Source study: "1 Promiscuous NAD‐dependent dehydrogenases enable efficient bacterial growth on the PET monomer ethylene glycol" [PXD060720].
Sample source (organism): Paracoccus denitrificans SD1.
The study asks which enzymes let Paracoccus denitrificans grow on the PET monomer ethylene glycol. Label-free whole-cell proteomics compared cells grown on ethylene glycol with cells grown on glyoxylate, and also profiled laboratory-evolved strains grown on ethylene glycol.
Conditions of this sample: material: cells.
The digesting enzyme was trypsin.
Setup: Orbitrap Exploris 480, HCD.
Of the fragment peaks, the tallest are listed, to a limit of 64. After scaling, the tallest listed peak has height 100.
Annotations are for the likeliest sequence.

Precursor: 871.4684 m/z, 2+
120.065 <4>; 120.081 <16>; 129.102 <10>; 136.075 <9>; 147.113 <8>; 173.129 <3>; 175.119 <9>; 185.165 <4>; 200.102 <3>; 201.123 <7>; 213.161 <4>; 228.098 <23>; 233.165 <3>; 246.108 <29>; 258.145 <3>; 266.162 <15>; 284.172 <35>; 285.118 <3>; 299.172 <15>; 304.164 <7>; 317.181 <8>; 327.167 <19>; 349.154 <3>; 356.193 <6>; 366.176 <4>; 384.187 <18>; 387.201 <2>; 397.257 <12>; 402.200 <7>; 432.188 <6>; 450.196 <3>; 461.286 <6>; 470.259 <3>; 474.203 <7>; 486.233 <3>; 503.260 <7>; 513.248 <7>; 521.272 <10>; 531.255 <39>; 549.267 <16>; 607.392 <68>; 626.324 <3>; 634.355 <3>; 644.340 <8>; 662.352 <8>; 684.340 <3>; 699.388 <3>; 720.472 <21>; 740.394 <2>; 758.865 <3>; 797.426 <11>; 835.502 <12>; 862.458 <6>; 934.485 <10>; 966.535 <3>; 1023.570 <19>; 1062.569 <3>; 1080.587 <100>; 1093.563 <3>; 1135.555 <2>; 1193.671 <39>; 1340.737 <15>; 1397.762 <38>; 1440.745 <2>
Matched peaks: imm. F at 120.081 | y1-H2O at 129.102 | y1 at 147.113 | internal TV-CO at 173.129 | internal TV at 201.123 | b3-H2O at 228.098 | b3 at 246.108 | internal GTV at 258.145 | y2-H2O at 266.162 | y2 at 284.172 | internal VGF at 304.164 | b4-H2O at 327.167 | b5-H2O at 384.187 | y3 at 397.257 | b5 at 402.200 | internal PLIH at 461.286 | a6 at 521.272 | b6-H2O at 531.255 | b6 at 549.267 | y5 at 607.392 | a7 at 634.355 | b7-H2O at 644.340 | b7 at 662.352 | y13 2+ at 699.388 | y6 at 720.472 | y7 at 835.502 | parent-H2O 2+ at 862.458 | y8 at 966.535 | y9 at 1023.570 | y10-H2O at 1062.569 | y10 at 1080.587 | b12 at 1135.555 | y11 at 1193.671 | y12 at 1340.737 | y13 at 1397.762 | b15-H2O at 1440.745
Candidates, best first:
1. SGTVGFIGGMDIPLIHK (99%)
Mods: none | Elemental formula: C79H128N20O22S | Precursor error: -0.6 ppm | Matched intensity: 81% | Bonds covered: 13 of 16 | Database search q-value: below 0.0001 | Source protein: Nucleoside-binding protein (Pden_0528, A1AZE6) | Location: 142-158 | Protein's organism: Paracoccus denitrificans